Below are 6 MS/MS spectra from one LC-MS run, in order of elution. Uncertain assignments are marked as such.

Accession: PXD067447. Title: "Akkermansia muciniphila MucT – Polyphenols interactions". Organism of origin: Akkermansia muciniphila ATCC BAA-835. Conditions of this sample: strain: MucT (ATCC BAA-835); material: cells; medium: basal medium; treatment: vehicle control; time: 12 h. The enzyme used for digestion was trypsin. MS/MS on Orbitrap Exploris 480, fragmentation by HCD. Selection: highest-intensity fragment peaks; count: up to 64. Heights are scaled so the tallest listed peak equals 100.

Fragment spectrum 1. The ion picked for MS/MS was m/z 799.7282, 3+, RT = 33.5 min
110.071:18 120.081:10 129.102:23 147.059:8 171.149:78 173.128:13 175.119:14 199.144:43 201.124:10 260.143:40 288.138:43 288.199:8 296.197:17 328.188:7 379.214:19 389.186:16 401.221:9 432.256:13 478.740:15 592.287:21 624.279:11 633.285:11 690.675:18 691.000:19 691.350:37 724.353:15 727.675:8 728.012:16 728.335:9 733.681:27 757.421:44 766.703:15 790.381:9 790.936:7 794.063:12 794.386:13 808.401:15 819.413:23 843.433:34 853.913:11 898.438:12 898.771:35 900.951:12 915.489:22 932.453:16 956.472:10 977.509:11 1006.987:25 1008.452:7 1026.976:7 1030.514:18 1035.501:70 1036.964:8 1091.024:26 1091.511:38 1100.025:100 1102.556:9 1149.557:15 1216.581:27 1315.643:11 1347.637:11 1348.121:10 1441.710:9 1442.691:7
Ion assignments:
1100.025	y19++
171.149	a2
1035.501	y18++
199.144	b2
288.138	y5-NH3++
1091.511	y19-NH3++
691.350	y6
843.433	y14++
733.681	y19+++
1091.024	y19-H2O++
1006.987	y17++
819.413	y7
592.287	y5
110.071	immonium H
478.740	y8++
766.703	y20+++
1149.557	y20++
175.119	y1
900.951	y15++
794.063	precursor-NH3+++
853.913	b15++
956.472	y8
1441.710	b13
401.221	y4-NH3
328.188	b3
1026.976	y18-NH3++
Hits:
1) VVEGPDDIRSMLEHQVC[Propionamide]GSVR - more likely than not
Neutral mass: 2396.163 Da

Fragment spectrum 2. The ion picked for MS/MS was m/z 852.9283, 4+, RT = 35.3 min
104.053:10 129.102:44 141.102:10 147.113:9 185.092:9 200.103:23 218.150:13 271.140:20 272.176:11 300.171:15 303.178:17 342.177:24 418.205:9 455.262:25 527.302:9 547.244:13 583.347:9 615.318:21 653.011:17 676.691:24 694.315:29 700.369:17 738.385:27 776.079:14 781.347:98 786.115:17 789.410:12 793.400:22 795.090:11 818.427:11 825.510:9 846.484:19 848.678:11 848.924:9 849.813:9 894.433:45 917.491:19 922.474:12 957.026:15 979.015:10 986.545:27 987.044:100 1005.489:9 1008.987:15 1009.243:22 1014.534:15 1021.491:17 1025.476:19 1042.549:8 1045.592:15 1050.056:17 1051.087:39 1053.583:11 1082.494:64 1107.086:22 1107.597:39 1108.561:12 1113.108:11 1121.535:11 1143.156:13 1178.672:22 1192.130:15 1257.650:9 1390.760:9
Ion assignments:
781.347	y7
1082.494	y10
894.433	y8
1107.597	b20++ isotope
694.315	y6
738.385	b20+++
676.691	b18+++
1107.086	b20++
615.318	b16+++
1025.476	y9
1050.056	b19++
700.369	b19+++
653.011	b17+++
303.178	y3
300.171	b2
1014.534	b18++
1192.130	b22++
776.079	b21+++
547.244	y5
922.474	b16++
272.176	a2
795.090	b22+++
104.053	immonium M
979.015	b17++
1257.650	b23++
418.205	y4
Hits:
1) LWGEKPAIENPKDHVELAANLGMISFEDGAR as its M+1 isotope - highly likely
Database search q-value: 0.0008
Neutral mass: 3407.684 Da (M+1 peak)
Order not shown by the fragments: L1-W2, G3-E16, G29-R31

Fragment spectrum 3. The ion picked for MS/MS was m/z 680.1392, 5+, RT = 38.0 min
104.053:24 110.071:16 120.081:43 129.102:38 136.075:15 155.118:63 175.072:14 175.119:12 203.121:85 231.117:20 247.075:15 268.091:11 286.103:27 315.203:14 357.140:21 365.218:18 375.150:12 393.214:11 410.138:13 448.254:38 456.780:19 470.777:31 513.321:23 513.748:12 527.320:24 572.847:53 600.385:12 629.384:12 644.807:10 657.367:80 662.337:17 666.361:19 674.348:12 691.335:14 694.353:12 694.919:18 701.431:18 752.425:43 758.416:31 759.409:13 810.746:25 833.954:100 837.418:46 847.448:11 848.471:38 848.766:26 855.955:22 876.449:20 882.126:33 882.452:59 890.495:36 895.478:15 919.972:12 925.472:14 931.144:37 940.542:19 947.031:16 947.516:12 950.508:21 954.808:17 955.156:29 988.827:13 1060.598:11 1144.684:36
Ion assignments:
203.121	a2
657.367	y6
120.081	immonium F
931.144	y24+++
882.126	y23+++
758.416	y7
810.746	y21+++
104.053	immonium M
855.955	y15++
231.117	b2
954.808	y25+++
110.071	immonium H
895.478	y8
694.353	y12++
375.150	int(DSTA)
175.119	y1
847.448	y15-NH3++
644.807	y11++
Hits:
1) VMDSTAFTLCMDNKKPIIVFDMHTPGNITR as its M+1 isotope - highly likely
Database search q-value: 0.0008
Neutral mass: 3395.660 Da (M+1 peak)
Order not shown by the fragments: V1-M2, D3-T5, T8-L9, C10-K15, P16-I18, F20-M22, P25-T29

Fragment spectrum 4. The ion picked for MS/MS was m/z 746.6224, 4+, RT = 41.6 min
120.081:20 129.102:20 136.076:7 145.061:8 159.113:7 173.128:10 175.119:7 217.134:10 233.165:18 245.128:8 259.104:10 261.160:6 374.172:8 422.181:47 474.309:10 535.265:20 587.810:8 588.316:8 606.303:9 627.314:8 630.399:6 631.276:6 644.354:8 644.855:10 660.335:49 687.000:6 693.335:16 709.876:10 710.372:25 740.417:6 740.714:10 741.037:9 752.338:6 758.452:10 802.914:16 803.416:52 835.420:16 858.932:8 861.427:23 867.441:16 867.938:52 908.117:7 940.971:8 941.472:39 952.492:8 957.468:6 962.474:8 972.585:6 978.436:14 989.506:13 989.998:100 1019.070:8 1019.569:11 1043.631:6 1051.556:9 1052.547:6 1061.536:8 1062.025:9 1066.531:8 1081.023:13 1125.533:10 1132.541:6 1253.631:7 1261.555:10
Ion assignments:
422.181	y4
861.427	y9
535.265	y5
120.081	immonium F
233.165	a2
693.335	y7
978.436	b8
1125.533	y11
1261.555	b11
606.303	y6
627.314	y12++
962.474	y10
1061.536	b18++
374.172	y8-NH3++
136.076	immonium Y
908.117	y25+++
175.119	y1
1253.631	y12
261.160	b2
631.276	b11++
752.338	b13++
Hits:
1) LFDMAREDPGELELLKYTPASALGSCR as its M+1 isotope - almost certain
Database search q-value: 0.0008
Neutral mass: 2982.460 Da (M+1 peak)
Order not shown by the fragments: L1-F2, D3-D8, P9-E11, L12-E13, P19-A20, G24-C26

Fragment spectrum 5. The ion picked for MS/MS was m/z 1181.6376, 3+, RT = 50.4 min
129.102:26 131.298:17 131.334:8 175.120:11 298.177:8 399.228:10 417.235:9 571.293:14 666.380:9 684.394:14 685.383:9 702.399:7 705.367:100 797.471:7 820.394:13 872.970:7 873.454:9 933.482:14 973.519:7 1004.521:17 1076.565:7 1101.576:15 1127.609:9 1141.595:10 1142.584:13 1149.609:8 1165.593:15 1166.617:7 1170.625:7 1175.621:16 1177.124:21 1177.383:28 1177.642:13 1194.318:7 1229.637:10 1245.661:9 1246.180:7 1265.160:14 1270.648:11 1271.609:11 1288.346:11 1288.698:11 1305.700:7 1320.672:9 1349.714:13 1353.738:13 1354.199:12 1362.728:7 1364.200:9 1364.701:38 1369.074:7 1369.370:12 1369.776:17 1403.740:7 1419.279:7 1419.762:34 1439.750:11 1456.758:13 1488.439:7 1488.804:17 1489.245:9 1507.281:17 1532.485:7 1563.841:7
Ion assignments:
705.367	y6
1364.701	y26++
1419.762	b28++
1004.521	y9
1507.281	y29++
1175.621	precursor-H2O+++
571.293	y10++
1265.160	y24++
684.394	b7-H2O
933.482	y8
1456.758	y28++
1353.738	b27-NH3++
820.394	y7
1270.648	y11
175.120	y1
1141.595	y10
1229.637	y23++
399.228	b4-H2O
1320.672	y25-NH3++
417.235	b4
298.177	b3-H2O
1305.700	b26++
1076.565	y31+++
797.471	b8-H2O
702.399	b7
1563.841	y30++
973.519	b20++
Hits:
1) TTLTLTAIAQAQ[Deamidated]KSGGLAAFIDVEHALDPQYAAR - highly likely
2) TTLTLTAIAQ[Deamidated]AQKSGGLAAFIDVEHALDPQYAAR - less likely
Neutral mass: 3541.891 Da
Order not shown by the fragments: T1-L3, A9-Q10, Q12-F20, I21-V23, P29-A33

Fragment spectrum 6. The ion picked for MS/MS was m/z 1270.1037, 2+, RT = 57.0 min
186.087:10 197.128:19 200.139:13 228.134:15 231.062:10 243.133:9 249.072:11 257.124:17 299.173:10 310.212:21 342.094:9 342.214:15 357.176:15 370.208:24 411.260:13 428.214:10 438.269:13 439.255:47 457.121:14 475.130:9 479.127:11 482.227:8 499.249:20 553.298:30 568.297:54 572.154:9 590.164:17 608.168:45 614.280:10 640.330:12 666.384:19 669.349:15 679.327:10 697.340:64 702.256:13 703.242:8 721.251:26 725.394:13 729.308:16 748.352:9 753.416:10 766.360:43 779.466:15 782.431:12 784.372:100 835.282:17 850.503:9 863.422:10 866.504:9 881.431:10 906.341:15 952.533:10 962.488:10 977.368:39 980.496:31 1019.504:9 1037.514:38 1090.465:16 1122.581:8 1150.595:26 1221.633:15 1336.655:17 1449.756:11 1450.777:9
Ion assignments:
784.372	b7
697.340	b6
568.297	b5
439.255	b4
608.168	y5
766.360	b7-H2O
977.368	y9
1037.514	b10
980.496	b9
553.298	int(PVGLAD)
1150.595	b11
721.251	y6
370.208	int(IAAN)
310.212	b3
197.128	b2
257.124	int(AAN)
1336.655	b13
590.164	y5-H2O
835.282	y7
1090.465	y10
228.134	int(NI)
357.176	int(NIE)
1221.633	b12
669.349	a6
906.341	y8
411.260	a4
200.139	int(NI-CO)
438.269	int(PVGLA)
1449.756	b14
479.127	y4
249.072	y2
881.431	b8
962.488	b9-H2O
863.422	b8-H2O
231.062	y2-H2O
679.327	b6-H2O
428.214	int(ANIE)
186.087	int(AN)
299.173	int(ANI)
1019.504	b10-H2O
475.130	int(EDDD)
243.133	int(LE)
703.242	y6-H2O
Hits:
1) [Delta:H(2)C(2)]-LGLEEESPVGLADLIAANIEDDDD - highly likely
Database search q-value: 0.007
Neutral mass: 2538.193 Da
Order not shown by the fragments: L1-G2